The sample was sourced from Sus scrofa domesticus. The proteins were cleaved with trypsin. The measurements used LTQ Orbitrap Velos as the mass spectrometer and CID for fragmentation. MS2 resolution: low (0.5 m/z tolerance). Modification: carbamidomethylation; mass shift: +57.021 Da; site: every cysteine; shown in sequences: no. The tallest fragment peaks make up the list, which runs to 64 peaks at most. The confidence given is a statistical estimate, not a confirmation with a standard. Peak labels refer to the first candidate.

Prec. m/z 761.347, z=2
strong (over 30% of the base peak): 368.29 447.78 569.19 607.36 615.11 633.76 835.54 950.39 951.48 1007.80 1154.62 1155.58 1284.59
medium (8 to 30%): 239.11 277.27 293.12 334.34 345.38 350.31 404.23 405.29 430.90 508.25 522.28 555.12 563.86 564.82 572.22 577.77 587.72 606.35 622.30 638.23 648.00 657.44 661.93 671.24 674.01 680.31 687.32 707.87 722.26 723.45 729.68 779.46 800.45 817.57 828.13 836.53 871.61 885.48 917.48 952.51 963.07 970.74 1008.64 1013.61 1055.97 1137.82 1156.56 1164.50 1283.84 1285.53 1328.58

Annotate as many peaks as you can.
950.39 [b8]; 1154.62 [b10]; 1155.58 [b10 13C]; 835.54 [b7]; 368.29 [y3]; 951.48 [b8 13C]; 607.36 [b5]; 1007.80 [b9]; 1283.84 [b11]; 350.31 [b3]; 1008.64 [b9 13C]; 687.32 [y6]; 239.11 [y2]; 572.22 [y5]; 722.26 [b6]; 836.53 [b7 13C]; 817.57 [b7-H2O]; 800.45 [y7]

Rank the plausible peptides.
{"VLHQEDLDGFEGY": "secure, 99%"}